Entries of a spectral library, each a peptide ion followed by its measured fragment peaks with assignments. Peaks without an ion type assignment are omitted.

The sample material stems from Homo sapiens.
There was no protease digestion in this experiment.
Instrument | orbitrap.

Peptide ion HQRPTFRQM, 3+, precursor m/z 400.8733
110.07[100] [H immonium]
112.09[7] [R-NH3 immonium]
120.08[10] [F immonium]
150.06[3] [y1]
211.62[4] [b3²⁺]
248.11[2] [b2-H2O]
249.10[2] [b2-NH3]
260.11[2] [y2-H2O]
261.09[4] [y2-NH3]
266.12[4] [b2]
278.12[2] [y2]
285.17[6] [QR internal]
301.66[2] [b5-H2O²⁺]
381.19[2] [y6-H2O²⁺]
405.20[4] [b3-NH3]
422.22[2] [b3]
459.74[2] [y7-NH3²⁺]
468.25[5] [y7²⁺]
502.28[2] [RPTF internal]
581.29[5] [y4]
620.32[2] [b5]
630.33[3] [PTFRQ internal]
682.33[3] [y5]
761.37[2] [y6-H2O]
779.39[27] [y6]
906.47[12] [b7-NH3]
923.50[8] [b7]
1045.53[9] [y8-H2O]
1046.52[3] [y8-NH3]
1063.55[41] [y8]
1200.61[17] [p]
Confidence: 99%